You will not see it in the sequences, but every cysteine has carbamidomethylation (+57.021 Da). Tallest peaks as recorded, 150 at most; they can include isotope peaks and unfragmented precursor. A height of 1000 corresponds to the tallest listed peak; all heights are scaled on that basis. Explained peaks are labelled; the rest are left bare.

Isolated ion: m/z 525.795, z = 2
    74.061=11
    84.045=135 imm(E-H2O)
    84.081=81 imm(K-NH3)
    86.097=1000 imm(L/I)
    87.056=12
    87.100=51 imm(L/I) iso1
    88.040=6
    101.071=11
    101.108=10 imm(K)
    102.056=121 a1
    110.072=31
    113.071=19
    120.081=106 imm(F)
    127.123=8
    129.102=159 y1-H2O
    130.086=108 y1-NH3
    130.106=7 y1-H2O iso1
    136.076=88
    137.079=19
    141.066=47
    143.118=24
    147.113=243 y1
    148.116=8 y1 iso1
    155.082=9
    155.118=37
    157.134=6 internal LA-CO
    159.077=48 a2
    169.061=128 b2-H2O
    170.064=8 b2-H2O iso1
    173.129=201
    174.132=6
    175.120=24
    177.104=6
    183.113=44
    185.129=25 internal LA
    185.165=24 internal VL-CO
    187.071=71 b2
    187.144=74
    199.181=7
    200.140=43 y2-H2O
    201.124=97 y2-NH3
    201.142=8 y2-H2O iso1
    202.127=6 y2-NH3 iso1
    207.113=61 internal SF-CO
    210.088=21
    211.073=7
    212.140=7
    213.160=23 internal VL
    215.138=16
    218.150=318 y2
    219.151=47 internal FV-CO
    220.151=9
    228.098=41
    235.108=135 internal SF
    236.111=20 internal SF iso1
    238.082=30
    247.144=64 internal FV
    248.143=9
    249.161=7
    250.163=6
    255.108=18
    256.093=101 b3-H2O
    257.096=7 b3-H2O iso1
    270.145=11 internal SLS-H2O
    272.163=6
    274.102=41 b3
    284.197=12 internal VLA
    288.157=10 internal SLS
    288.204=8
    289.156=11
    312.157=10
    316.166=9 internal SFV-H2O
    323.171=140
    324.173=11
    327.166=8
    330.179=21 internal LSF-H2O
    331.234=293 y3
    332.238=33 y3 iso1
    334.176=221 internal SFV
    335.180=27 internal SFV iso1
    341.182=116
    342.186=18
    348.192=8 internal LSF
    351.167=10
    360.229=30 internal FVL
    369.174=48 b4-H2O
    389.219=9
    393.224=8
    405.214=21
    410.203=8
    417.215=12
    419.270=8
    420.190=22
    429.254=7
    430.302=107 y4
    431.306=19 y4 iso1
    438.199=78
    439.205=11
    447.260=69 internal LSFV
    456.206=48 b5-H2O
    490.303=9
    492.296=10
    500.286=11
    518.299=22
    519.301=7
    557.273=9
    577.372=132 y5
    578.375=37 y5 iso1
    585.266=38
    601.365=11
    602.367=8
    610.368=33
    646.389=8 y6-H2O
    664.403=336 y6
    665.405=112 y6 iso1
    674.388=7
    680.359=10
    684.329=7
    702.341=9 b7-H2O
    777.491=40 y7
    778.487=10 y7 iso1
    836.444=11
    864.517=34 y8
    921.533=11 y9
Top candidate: EGSLSFVLAK [confident, 99%]
PTMs: none
Elemental formula: C48H79N11O15
Cleavages seen: 9 of 9
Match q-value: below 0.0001
Neutral mass: 1049.575 Da

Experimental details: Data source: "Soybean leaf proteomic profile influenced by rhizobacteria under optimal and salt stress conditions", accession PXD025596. This one is from Glycine max. Recorded for this sample: material: leaf; setting: growth chamber, vermiculite; time: 28 days after planting. Protein digestion was performed with trypsin. The instrument was Q Exactive HF.